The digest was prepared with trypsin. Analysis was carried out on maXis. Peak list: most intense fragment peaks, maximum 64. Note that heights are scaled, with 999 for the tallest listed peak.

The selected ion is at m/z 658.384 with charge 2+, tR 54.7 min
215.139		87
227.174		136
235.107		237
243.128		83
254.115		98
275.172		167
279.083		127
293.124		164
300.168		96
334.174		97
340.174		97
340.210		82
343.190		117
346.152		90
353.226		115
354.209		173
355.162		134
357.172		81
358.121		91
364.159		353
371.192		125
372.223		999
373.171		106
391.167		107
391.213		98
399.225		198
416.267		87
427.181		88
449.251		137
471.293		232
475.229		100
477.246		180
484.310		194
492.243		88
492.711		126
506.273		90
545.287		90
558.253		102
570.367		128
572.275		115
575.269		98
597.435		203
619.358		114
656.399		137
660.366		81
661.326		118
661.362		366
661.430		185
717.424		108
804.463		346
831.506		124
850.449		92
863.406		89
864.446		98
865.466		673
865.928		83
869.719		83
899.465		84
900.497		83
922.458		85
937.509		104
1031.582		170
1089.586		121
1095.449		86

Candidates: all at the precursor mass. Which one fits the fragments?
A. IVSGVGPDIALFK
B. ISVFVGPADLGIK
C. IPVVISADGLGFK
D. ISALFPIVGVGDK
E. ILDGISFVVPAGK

E, that is, ILDGISFVVPAGK. Matched fragment ions of the b and y series: 0 for A, 0 for B, 0 for C, 0 for D and 9 for E.

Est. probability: 99%
Annotation: 275.172: y3+; 372.223: y4+; 471.293: y5+; 570.367: y6+; 717.424: y7+; 804.463: y8+; 1089.586: y11+; 227.174: b2+; 399.225: b4+; 334.174: internal SFV; 373.171: internal DGIS